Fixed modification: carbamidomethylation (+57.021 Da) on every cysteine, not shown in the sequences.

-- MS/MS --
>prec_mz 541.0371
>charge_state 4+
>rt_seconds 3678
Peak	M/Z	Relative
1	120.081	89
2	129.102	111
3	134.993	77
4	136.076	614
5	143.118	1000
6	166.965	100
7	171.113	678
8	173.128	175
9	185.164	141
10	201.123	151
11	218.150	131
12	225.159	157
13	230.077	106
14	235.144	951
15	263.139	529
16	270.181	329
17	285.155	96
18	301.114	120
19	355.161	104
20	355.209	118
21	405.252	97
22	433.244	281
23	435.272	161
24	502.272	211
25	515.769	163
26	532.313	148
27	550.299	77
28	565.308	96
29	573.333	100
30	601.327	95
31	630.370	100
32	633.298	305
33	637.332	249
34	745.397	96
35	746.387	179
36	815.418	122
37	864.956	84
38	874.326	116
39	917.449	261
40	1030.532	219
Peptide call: AVVYVSLDNAVLGDDKFHAK (very strong)
Modified residues: none; Calculated monoisotopic mass: 2160.1215 Da; Precursor mass error: -1.0 ppm; Bonds covered: 12 of 19; Protein's organism: Homo sapiens; Observed mass: 2160.119 Da; Stretches of unproven order: A1-V2, S6-A10, G13-D14, A19-K20
Annotated peaks:
F immonium: 120.081
y(1)-H2O: 129.102
Y immonium: 136.076
a(2): 143.118
b(2): 171.113
y(2)-NH3: 201.123
y(2): 218.150
internal-DN: 230.077
internal-VY-CO: 235.144
internal-VY: 263.139
b(3): 270.181
internal-NAV: 285.155
internal-DNA: 301.114
y(3): 355.209
a(4): 405.252
b(4): 433.244
y(4): 502.272
y(9)++: 515.769
b(5): 532.313
y(10)++: 565.308
y(5): 630.370
y(6): 745.397
y(15)++: 815.418
y(16)++: 864.956
y(8): 917.449
y(9): 1030.532

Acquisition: Organism: Homo sapiens. The protein sample was treated with trypsin for digestion. Fragmentation | HCD.